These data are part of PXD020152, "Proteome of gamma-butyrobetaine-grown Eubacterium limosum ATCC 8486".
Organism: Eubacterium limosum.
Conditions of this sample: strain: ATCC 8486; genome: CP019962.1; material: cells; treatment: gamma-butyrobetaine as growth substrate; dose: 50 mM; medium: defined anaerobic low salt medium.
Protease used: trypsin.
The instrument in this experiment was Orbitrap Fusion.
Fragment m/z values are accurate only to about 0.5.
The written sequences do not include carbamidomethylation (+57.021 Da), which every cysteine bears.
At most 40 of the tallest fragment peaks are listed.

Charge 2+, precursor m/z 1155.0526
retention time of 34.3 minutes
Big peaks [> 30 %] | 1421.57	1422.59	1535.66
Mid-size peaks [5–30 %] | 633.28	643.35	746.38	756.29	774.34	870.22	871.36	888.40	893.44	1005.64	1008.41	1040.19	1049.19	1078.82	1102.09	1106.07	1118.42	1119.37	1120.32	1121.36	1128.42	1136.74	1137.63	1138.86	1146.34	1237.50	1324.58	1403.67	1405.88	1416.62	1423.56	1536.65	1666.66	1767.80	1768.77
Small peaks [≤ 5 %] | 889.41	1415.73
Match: VISGGQTMNPSTQDFLDEIEK (confident)
Chemical formula: C98H157N25O37S | Calculated mass: 2308.0893 Da | Error: +0.6 ppm | Intensity explained: 76% | Neutral mass: 2308.091 Da
Ion assignments: 633.28 -> y5; 893.44 -> y7 +FL; 1008.41 -> y8 +D; 1237.50 -> y10 +TQ; 1324.58 -> y11 +S; 1421.57 -> y12 +P; 1535.66 -> y13 +N; 1666.66 -> y14 +M; 1767.80 -> y15 +T; 1005.64 -> y18^2 +GGQ; 1049.19 -> y19^2 +S; 643.35 -> b7; 774.34 -> b8 +M; 888.40 -> b9 +N; 1416.62 -> b14; 1118.42 -> y9-H2O; 1403.67 -> y12-H2O; 756.29 -> b8-H2O; 870.22 -> b9-H2O; 871.36 -> b9-NH3; 889.41 -> b9 isotope; 1422.59 -> y12 isotope; 1536.65 -> y13 isotope; 1768.77 -> y15 isotope